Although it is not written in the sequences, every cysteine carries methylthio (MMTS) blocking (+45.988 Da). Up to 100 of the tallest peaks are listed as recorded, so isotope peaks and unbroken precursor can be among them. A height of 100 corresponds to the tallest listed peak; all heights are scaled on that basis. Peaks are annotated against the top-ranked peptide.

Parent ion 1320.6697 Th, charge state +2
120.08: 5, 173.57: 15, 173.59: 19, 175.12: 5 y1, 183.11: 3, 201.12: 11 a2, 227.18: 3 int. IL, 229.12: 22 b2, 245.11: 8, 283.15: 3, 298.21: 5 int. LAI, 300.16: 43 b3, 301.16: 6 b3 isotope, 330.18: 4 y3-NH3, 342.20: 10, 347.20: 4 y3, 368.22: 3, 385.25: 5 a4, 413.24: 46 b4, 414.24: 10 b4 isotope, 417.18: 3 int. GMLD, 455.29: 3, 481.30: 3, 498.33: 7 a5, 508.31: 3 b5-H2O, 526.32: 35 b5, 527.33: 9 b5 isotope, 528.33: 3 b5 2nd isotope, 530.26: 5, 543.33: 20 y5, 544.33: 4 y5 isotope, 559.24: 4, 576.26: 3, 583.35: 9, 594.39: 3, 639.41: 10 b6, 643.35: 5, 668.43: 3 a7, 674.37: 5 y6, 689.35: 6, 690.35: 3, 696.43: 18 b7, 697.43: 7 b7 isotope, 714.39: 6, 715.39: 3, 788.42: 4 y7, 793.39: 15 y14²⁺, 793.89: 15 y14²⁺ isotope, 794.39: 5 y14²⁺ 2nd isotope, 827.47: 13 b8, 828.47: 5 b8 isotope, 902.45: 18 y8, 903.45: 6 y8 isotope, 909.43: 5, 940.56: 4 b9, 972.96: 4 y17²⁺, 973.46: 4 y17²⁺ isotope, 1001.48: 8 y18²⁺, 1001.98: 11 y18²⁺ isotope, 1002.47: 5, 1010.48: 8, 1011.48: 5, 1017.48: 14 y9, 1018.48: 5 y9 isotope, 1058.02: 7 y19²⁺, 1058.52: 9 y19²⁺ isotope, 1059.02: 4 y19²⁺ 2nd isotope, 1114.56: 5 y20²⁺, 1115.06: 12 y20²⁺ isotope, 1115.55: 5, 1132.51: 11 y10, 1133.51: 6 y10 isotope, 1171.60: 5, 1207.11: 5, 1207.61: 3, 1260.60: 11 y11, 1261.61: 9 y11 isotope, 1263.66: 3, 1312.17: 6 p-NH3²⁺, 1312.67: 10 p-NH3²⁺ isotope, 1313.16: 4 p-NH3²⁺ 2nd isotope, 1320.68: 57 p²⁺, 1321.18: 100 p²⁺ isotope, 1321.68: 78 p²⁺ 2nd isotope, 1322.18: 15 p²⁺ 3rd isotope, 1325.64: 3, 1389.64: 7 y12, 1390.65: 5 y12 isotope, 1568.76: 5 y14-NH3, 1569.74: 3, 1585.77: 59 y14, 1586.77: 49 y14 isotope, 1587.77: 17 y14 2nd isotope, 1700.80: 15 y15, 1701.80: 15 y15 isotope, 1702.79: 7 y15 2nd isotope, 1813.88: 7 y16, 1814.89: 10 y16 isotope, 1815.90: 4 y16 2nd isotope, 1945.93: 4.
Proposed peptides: {"DLAILLGMLDPVEKDDNNMPVTAR": "firm"}
Modified residues: none | Elemental formula: C113H190N30O38S2 | Calculated monoisotopic mass: 2639.3299 Da | Precursor error: -1.9 ppm | Share of listed intensity explained: 85% | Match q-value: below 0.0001 | Organism: Mus musculus | Observed mass: 2639.325 Da | Order taken from the database: D1-L2, P11-V12, P20-V21, T22-A23

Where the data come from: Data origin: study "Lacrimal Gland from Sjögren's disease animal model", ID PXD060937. Origin (species): Mus musculus. Experimental condition: material: lacrimal gland; strain: BALB/c; health: healthy control; time: 38 weeks of age; extract: urea lysate, S-Trap tryptic digest. Digested with trypsin. Measured on Orbitrap Fusion ETD (HCD).